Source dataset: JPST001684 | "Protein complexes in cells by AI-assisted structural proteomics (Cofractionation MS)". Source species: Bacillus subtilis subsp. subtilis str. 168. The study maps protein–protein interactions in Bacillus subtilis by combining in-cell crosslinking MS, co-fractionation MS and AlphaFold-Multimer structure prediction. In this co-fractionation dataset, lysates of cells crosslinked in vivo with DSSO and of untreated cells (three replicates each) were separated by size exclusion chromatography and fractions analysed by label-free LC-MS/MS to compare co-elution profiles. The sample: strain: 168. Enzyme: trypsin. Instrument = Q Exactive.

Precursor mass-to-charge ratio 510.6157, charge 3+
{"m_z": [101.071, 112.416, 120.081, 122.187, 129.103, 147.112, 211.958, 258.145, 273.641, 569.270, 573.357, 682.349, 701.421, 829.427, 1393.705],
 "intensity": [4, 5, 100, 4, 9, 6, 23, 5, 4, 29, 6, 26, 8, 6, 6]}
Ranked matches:
  RPADELFQALLEK	90%
PTMs: none; Molecular formula: C69H112N18O21; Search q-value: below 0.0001; From protein: Histidinol-phosphate aminotransferase (hisC, P17731); Residues: 311-323; Neutral mass: 1528.825 Da; Residues whose order the peaks leave open: R1-E5, A9-E12
Assigned peaks: 147.112: y1 +K; 573.357: y5; 701.421: y6 +Q; 569.270: b5; 682.349: b6 +L; 829.427: b7 +F; 129.103: y1-H2O; 258.145: y2-H2O; 101.071: immonium Q; 120.081: immonium F